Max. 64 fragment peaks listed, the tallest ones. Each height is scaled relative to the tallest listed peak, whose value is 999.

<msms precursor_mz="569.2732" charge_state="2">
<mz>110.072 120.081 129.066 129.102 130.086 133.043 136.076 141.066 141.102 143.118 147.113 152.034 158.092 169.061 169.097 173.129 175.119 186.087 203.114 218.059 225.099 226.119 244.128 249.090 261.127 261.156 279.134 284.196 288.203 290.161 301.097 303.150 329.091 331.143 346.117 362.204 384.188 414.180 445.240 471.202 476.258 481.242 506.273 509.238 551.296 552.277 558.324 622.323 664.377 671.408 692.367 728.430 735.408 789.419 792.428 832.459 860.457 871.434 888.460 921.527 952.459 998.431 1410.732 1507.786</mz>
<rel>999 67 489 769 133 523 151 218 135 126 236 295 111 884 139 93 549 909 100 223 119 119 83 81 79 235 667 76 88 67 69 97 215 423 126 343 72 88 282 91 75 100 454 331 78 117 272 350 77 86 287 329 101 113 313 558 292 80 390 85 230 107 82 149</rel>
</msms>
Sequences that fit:
- GQC(cam)GLLM(ox)TNK - 99%
Modified residues: carbamidomethylation on C3 and oxidation on M7; Molecular formula: C45H80N14O16S2; Theoretical neutral mass: 1136.5318 Da; Precursor error: +0.0 ppm; Bond coverage: 8 of 9; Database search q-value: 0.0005
Ion assignments: [(129.102, "y1-H2O"), (130.086, "y1-NH3"), (133.043, "Imm-C(cam)"), (147.113, "y1"), (158.092, "a2"), (169.061, "b2-NH3"), (186.087, "b2"), (244.128, "y2-NH3"), (261.156, "y2"), (284.196, "int GLL"), (303.150, "y5-NH3²⁺"), (329.091, "b3-NH3"), (331.143, "int C(cam)GL"), (346.117, "b3"), (362.204, "y3"), (445.240, "y4-CH4SO"), (509.238, "y4"), (558.324, "y5-CH4SO"), (622.323, "y5"), (671.408, "y6-CH4SO"), (728.430, "y7-CH4SO"), (735.408, "y6"), (792.428, "y7"), (888.460, "y8-CH4SO"), (952.459, "y8")]

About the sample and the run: The study's record names Spodoptera frugiperda and Trichoplusia ni. Conditions of this sample: strain: Sf21; material: cells; extract: tryptic peptides, high pH reversed-phase prefractionated; method: MaxQuant Andromeda peak list, HCD FTMS. Cleavage enzyme: trypsin. Multiply charged fragments may be listed at their singly charged m/z, since the data were charge-deconvoluted.